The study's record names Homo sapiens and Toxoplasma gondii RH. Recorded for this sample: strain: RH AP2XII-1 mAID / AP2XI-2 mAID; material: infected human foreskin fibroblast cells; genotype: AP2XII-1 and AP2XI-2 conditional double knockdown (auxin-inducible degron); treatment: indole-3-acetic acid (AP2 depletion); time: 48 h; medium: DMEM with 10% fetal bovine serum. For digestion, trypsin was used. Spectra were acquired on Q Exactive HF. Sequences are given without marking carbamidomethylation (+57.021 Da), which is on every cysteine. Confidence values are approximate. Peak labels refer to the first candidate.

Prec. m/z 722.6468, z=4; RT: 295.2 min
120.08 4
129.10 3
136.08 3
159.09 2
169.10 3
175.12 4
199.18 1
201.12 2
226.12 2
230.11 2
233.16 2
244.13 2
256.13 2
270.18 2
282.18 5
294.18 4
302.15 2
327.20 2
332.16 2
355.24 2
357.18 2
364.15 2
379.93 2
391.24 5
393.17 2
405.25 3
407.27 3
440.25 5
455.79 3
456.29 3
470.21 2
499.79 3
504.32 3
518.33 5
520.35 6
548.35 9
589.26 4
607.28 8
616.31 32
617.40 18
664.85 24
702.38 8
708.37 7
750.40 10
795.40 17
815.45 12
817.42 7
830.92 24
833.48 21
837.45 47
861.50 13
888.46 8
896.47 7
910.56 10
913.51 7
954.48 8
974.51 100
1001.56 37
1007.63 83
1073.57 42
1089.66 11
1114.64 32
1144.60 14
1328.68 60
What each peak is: 175.12 y1, 548.35 y4, 750.40 y6, 837.45 y7, 974.51 y8, 1073.57 y9, 1144.60 y10, 1328.68 y12, 664.85 y12(2+), 708.37 y13(2+), 795.40 y15(2+), 830.92 y16(2+), 833.48 b7, 1001.56 b9, 1114.64 b10, 702.38 b6-H2O, 913.51 b8-NH3, 169.10 PA internal, 201.12 SL internal, 256.13 PSA internal, 282.18 LPA internal, 391.24 KYV internal, 120.08 immonium F, 136.08 immonium Y
Ranked matches:
#1 EKYVSLLPALLASSSPSAVHSSDFLLR: 98%
Molecular formula: C131H211N33O40
Error: +3.1 ppm
Matched intensity: 62%
Backbone bonds with an ion: 14 of 26
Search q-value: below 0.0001
Measured neutral mass: 2886.558 Da